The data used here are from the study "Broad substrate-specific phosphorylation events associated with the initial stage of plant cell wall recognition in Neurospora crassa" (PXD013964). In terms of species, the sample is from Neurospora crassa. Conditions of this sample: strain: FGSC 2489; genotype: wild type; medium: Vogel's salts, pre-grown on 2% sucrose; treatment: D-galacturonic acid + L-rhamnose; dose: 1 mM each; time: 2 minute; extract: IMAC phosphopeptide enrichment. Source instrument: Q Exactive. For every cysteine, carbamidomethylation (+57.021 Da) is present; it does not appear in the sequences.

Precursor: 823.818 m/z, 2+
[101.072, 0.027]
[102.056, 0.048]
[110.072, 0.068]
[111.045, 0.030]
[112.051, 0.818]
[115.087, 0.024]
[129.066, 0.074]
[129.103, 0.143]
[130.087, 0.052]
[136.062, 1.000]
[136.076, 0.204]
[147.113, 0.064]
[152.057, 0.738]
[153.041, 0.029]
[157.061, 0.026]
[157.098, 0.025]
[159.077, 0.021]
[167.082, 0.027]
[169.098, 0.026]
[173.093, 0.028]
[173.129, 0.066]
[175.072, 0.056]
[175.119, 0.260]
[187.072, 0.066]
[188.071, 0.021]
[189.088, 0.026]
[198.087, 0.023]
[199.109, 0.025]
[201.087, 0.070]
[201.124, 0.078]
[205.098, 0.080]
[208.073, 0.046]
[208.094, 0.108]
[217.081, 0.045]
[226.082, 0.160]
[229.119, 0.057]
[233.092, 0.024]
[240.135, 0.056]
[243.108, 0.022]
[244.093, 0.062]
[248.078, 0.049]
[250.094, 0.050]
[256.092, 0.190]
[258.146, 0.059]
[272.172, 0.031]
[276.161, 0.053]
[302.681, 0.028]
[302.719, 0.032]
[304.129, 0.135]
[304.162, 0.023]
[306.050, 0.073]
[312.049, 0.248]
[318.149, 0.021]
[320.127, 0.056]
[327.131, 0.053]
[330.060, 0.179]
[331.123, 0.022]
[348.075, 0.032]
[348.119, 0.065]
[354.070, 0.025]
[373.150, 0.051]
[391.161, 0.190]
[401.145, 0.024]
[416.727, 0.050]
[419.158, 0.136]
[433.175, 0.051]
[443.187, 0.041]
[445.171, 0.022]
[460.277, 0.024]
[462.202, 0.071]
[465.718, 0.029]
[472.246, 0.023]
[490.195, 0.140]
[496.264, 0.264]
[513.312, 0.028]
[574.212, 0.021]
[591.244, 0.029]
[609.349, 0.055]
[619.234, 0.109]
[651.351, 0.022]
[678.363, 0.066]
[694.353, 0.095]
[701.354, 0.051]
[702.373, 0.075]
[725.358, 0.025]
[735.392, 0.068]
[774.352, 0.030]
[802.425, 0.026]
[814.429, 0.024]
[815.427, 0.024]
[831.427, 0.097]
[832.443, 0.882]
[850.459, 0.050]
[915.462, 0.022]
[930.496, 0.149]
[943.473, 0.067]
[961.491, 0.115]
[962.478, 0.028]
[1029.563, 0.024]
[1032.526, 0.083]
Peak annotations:
m/z 175.119: y1
m/z 496.264: y4
m/z 609.349: y5
m/z 465.718: y8^2
m/z 187.072: b2
m/z 354.070: b3
m/z 735.392: y7-98
m/z 832.443: y8-98
m/z 416.727: y8-98^2
m/z 961.491: y9-98
m/z 1032.526: y10-98
m/z 256.092: b3-98
m/z 419.158: b4-98
m/z 490.195: b5-98
m/z 619.234: b6-98
m/z 159.077: a2
m/z 102.056: E immonium
m/z 110.072: H immonium
m/z 136.076: Y immonium
m/z 962.478: y9-98 13C
Candidate: ADS(+79.97)YAEPGS(+79.97)LPSHR (firm)
Mods: phosphorylation on S3 and phosphorylation on S9; Monoisotopic mass: 1645.6175 Da; Matched intensity: 30%; Measured neutral mass: 1645.621 Da; Order not shown by the fragments: A1-D2, Y4-E6, P7-S9, P11-H13